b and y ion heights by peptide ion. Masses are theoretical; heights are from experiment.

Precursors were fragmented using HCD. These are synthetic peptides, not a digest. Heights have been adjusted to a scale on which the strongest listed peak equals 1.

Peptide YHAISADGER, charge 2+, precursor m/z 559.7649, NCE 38
175.119   0.22 y(1); 301.130   1.00 b(2); 361.183   0.68 y(3); 372.167   0.39 b(3); 476.210   0.04 y(4); 478.233   0.16 y(9)^2; 485.251   0.01 b(4); 547.247   0.10 y(5)
634.279   0.33 y(6); 747.363   0.45 y(7); 818.400   0.96 y(8); 955.459   0.03 y(9)

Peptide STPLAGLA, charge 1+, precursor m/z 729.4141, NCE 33
189.087   0.05 b(2); 203.139   0.05 y(2); 260.160   0.05 y(3); 286.140   0.17 b(3); 331.198   0.13 y(4); 399.224   0.29 b(4); 470.261   0.12 b(5); 527.282   0.13 b(6)
541.334   1.00 y(6); 640.366   0.07 b(7)

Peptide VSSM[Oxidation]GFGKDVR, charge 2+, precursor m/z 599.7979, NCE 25
175.119   0.04 y(1); 187.108   0.03 b(2); 274.187   1.00 y(2); 389.214   0.03 y(3); 421.175   0.02 b(4); 463.232   0.06 y(8)^2; 506.748   0.24 y(9)^2; 550.264   0.24 y(10)^2
574.331   0.08 y(5); 625.265   0.02 b(6); 721.399   0.03 y(6); 778.421   0.09 y(7); 810.381   0.01 b(8); 925.408   0.48 b(9); 1012.488   0.04 y(9); 1024.477   0.02 b(10)

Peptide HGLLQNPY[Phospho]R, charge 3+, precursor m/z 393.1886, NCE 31
175.119   0.24 y(1); 195.088   0.39 b(2); 258.104   0.40 y(3)^2; 308.172   0.82 b(3); 418.149   0.23 y(2); 421.256   0.57 b(4); 515.201   1.00 y(3); 549.314   0.21 b(5)
629.244   0.19 y(4); 663.357   0.02 b(6)

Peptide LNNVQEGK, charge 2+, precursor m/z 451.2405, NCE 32
147.113   0.86 y(1); 204.134   0.41 y(2); 228.134   1.00 b(2); 333.177   0.20 y(3); 342.177   0.10 b(3); 461.235   0.45 y(4); 560.304   0.16 y(5); 674.347   0.57 y(6)
788.390   0.75 y(7)

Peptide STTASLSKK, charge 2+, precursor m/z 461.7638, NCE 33
147.113   0.19 y(1); 189.087   0.35 b(2); 275.208   0.17 y(2); 281.682   0.02 y(5)^2; 290.135   0.03 b(3); 317.200   0.02 y(6)^2; 361.172   0.01 b(4); 362.240   0.28 y(3)
367.724   0.16 y(7)^2; 418.248   0.10 y(8)^2; 475.324   0.13 y(4); 562.356   0.62 y(5); 633.393   0.64 y(6); 734.441   1.00 y(7); 835.488   0.04 y(8)

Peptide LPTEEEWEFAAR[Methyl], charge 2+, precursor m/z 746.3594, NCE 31
189.135   0.10 y(1); 211.144   0.16 b(2); 260.172   0.05 y(2); 312.192   0.06 b(3); 331.209   0.08 y(3); 397.203   0.01 y(6)^2; 441.234   0.07 b(4); 478.277   0.19 y(4)
570.277   0.07 b(5); 607.320   0.29 y(5); 641.291   0.02 y(10)^2; 689.817   1.00 y(11)^2; 699.320   0.06 b(6); 793.399   0.46 y(6); 922.442   0.41 y(7); 1014.441   0.03 b(8)
1051.484   0.45 y(8); 1180.527   0.39 y(9); 1281.575   0.56 y(10); 1378.627   0.10 y(11)

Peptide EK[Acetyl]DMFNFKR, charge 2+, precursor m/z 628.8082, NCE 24
175.119   0.34 y(1); 300.155   0.32 b(2); 303.214   0.12 y(2); 415.182   0.14 b(3); 421.721   0.13 y(6)^2; 450.282   0.12 y(3); 564.287   0.41 y(8)^2; 711.394   0.40 y(5)
842.434   0.49 y(6); 957.461   1.00 y(7)

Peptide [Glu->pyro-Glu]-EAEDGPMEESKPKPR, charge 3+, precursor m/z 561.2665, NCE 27
175.119   0.03 y(1); 183.076   0.20 b(2); 249.163   0.04 y(4)^2; 272.172   0.04 y(2); 312.119   0.14 b(3); 313.211   0.02 y(5)^2; 356.727   0.04 y(6)^2; 421.248   0.10 y(7)^2
427.146   0.09 b(4); 484.167   0.06 b(5); 485.769   0.20 y(8)^2; 497.319   0.10 y(4); 551.290   0.11 y(9)^2; 581.220   0.03 b(6); 599.816   0.57 y(10)^2; 628.327   1.00 y(11)^2
685.840   0.56 y(12)^2; 712.446   0.02 y(6); 750.362   0.08 y(13)^2